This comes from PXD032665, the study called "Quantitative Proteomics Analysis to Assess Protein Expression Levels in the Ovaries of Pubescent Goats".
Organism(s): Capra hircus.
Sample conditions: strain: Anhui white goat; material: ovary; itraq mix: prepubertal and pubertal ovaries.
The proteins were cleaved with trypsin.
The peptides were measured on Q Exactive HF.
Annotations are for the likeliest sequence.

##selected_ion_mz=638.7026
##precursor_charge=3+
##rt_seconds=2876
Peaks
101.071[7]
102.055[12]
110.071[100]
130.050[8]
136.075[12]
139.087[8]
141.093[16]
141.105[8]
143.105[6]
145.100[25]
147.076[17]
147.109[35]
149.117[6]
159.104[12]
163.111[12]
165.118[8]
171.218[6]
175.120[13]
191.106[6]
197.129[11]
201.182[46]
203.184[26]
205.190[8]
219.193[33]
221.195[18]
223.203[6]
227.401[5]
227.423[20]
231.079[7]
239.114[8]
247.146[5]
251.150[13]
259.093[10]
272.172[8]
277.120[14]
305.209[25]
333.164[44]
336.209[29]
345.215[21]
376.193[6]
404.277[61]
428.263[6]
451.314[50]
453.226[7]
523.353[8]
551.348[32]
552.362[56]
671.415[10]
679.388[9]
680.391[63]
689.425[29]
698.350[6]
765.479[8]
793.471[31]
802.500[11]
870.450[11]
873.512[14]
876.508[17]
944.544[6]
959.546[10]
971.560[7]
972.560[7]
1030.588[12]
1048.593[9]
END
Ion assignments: 451.31 [y_1 +K[iTRAQ8plex]]; 552.36 [y_2 +T]; 689.43 [y_3 +H]; 345.22 [y_3++]; 802.50 [y_4 +L]; 404.28 [b_1 +[iTRAQ8plex]-V]; 551.35 [b_2 +F]; 680.39 [b_3 +E]; 793.47 [b_4 +L]; 671.42 [y_3-H2O]; 336.21 [y_3-H2O++]; 428.26 [y_5-H2O++]; 876.51 [b_5-CH4SO]; 1048.59 [b_7-CH4SO]; 523.35 [a_2]; 765.48 [a_4]; 239.11 [internal HT]; 251.15 [internal LH]; 102.06 [E immonium]; 110.07 [H immonium]; 305.21 [whole tag]
Best hit: [iTRAQ8plex]-VFELM[Oxidation]TALHTK[iTRAQ8plex]
How sure: 0.99
Modifications: an iTRAQ 8-plex tag on the N-terminus, oxidation on M5 and an iTRAQ 8-plex tag on K11
Formula: C73[13C]14H144N20[15N]2O23S
Calculated mass: 1913.0906 Da
Mass error: -2.4 ppm
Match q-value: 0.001
Stretches of unproven order: M5-A7